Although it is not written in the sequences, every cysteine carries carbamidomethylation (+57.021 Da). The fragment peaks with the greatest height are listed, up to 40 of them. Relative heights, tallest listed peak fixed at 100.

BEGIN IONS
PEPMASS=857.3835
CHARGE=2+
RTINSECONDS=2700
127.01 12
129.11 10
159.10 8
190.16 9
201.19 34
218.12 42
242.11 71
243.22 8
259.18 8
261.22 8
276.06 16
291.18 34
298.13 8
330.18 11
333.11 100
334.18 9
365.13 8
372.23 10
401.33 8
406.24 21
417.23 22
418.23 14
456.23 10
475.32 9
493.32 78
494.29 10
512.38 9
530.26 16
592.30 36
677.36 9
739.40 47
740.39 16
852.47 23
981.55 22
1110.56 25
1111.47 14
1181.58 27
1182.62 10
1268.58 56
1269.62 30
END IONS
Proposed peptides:
1) GCDISAEEIFVSDGSK - 99%
Theoretical neutral mass: 1712.7563 Da
Precursor mass error: -2.3 ppm
Bonds covered: 12 of 15
Residues the ladder does not order: G1-C2, G14-K16
Peak labels:
b3: 333.11
y5: 493.32
y12: 1268.58
y7: 739.40
b2: 218.12
y6: 592.30
y3: 291.18
y12 iso1: 1269.62
y11: 1181.58
y10: 1110.56
y8: 852.47
y9: 981.55
y4: 406.24
y7 iso1: 740.39
y10 iso1: 1111.47
y5 iso1: 494.29
y11 iso1: 1182.62
y1-H2O: 129.11
y5-H2O: 475.32
a2: 190.16

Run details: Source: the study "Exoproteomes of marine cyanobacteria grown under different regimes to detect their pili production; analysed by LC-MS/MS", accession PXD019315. The sample was taken from Synechococcus sp. The study asks whether a type IV pilus helps marine picocyanobacteria stay suspended in the water column. Exoproteomes and cellular proteomes of wild-type Synechococcus sp. WH7803 were compared with a pili deletion mutant grown in ASW medium under optimal conditions. The sample: strain: WH7803; genotype: wild type; medium: ASW medium. For digestion, trypsin was used. Instrument = Orbitrap Fusion; fragmentation = HCD. The fragment scans are low resolution (about ±0.5 m/z).